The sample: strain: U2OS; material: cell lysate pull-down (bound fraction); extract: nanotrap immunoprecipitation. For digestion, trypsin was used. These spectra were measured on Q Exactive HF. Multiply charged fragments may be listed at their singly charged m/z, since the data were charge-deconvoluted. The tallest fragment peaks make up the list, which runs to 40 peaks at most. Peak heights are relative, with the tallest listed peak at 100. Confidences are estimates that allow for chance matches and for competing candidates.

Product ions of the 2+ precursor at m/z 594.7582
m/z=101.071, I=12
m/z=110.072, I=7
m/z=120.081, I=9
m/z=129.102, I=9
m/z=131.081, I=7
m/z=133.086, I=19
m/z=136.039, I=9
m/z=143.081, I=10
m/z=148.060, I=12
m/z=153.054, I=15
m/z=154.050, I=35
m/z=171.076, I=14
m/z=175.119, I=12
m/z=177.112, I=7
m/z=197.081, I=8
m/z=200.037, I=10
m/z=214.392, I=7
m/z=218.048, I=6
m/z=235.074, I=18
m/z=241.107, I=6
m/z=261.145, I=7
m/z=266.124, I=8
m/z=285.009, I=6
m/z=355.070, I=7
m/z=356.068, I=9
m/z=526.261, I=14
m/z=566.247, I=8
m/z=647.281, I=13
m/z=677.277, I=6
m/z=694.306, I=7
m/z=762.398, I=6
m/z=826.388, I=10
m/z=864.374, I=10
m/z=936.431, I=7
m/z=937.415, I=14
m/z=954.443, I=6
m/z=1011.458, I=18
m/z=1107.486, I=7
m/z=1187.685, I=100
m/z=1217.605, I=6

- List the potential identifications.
  SM(ox)QNWHQLE - very strong

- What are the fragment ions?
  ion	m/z
imm. Q	101.07
imm. H	110.07
y(1)	148.06
b(2)-CH4SO	171.08
b(2)	235.07
y(2)	261.15
y(4)	526.26
y(6)	826.39
b(7)-CH4SO	864.37
y(7)-H2O	936.43
y(7)-NH3	937.42
y(7)	954.44

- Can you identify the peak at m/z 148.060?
  It is y(1) at m/z 148.060: the last residue (E), charge 1+.

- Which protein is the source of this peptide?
  Calponin-2 (CNN2, Q99439), residues 78 to 86.

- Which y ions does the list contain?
  y1, y2, y4, y6 and y7.

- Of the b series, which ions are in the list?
  b2.